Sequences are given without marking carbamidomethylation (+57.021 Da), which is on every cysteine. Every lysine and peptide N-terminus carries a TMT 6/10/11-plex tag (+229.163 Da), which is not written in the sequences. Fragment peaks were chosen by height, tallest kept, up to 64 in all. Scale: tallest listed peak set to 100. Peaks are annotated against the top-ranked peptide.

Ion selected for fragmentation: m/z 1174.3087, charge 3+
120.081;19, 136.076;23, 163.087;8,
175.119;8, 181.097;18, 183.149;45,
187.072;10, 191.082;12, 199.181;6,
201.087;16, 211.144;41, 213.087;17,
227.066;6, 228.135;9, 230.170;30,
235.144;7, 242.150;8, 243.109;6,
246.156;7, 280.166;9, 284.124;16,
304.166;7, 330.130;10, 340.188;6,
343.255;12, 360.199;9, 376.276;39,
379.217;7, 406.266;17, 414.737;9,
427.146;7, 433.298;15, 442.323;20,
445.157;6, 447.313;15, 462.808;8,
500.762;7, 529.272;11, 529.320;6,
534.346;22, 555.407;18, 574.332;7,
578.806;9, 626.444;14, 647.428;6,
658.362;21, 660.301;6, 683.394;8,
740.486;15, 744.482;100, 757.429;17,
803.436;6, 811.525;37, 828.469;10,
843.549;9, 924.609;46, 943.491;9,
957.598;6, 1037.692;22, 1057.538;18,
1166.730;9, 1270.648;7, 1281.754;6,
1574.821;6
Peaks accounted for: 175.12: y1 +R, 246.16: y2 +A, 360.20: y3 +N, 574.33: y5 +TL, 803.44: y7 +TQ, 529.32: b3 +VAE, 658.36: b4 +E, 757.43: b5 +V, 828.47: b6 +A, 943.49: b7 +D, 1057.54: b9 +GG, 1270.65: b12 +VGG, 230.17: tag ion
Sequence: VAEEVADGGVGGILQPLIPLESGSSLTQTLNAR
Assignment confidence: 0.90
Other possibilities: none
Modifications: only the fixed ones; Chemical formula: C150[13C]4H259N40[15N]O52; Matched intensity: 16%; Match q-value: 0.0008; Species: Mus musculus; Observed mass: 3519.904 Da; Stretches of unproven order: V1-E3, V10-G12, I13-L26, T27-Q28, T29-L30

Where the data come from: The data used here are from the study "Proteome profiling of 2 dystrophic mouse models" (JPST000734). Derived from Mus musculus. Sample details: strain: C57BL/6 background; material: tibialis anterior muscle; health: mixed: healthy and Duchenne muscular dystrophy models; multiplexed genotypes: wild type, mdx, mdx52 (3 mice each); fraction: IEF fraction 14. Protein digestion was performed with trypsin. Spectra from Q Exactive, fragmentation method HCD.